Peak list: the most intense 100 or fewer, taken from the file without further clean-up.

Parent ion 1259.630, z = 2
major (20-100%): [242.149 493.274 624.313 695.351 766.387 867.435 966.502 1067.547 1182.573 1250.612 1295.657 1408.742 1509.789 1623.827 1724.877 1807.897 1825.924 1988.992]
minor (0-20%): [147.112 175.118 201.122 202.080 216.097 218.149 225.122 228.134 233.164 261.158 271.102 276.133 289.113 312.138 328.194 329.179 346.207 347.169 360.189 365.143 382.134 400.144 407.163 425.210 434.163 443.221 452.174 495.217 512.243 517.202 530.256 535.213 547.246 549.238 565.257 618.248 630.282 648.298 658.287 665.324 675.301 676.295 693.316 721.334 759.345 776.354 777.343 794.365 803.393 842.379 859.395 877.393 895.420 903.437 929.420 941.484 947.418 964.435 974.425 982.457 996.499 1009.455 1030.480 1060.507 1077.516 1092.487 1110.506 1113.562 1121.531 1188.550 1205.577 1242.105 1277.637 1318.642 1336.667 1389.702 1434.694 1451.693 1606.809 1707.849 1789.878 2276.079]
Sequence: LQSNSYTTNTLLDTVTAAMFQAK [confident]
Calculated monoisotopic mass: 2517.2421 Da | Explained intensity: 81% | Cleavages seen: 21 of 22 | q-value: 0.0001 | Observed mass: 2517.245 Da | Residues the ladder does not order: L1-Q2
Marked peaks:
ion	m/z
y1	147.112
y2	218.149
y3	346.207
y4	493.274
y5	624.313
y6	695.351
y7	766.387
y8	867.435
y9	966.502
y10	1067.547
y11	1182.573
y12	1295.657
y13	1408.742
y14	1509.789
y15	1623.827
y16	1724.877
y17	1825.924
y18	1988.992
b2	242.149
b3	329.179
b4	443.221
b5	530.256
b6	693.316
b7	794.365
b9	1009.455
b10	1110.506
b12	1336.667
b13	1451.693
y2-NH3	201.122
y3-H2O	328.194
y12-H2O	1277.637
y15-NH3	1606.809
y16-NH3	1707.849
b2-NH3	225.122
b4-H2O	425.210
b5-H2O	512.243
b6-H2O	675.301
b6-NH3	676.295
b7-H2O	776.354
b7-NH3	777.343
b8-H2O	877.393
b10-H2O	1092.487
b11-H2O	1205.577
a6	665.324
prec-H2O 2+	1250.612
int. SN	202.080
int. QS	216.097
int. SNS-H2O	271.102
int. FQ	276.133
int. SNS	289.113
int. FQA	347.169
int. NSY	365.143
int. SNSY	452.174

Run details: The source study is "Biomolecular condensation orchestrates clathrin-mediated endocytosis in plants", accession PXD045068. Taxonomy: Arabidopsis thaliana. PSB-D Arabidopsis cell suspension cultures expressing AtEH1-linker-TurboID; biotinylated proteins streptavidin-enriched and digested; LC-MS/MS on Q Exactive; Mascot search; enrichment scored against unrelated-bait TurboID datasets. Sample details: strain: PSB-D; material: cell suspension culture. Cleavage enzyme: trypsin. The instrument used was Q Exactive.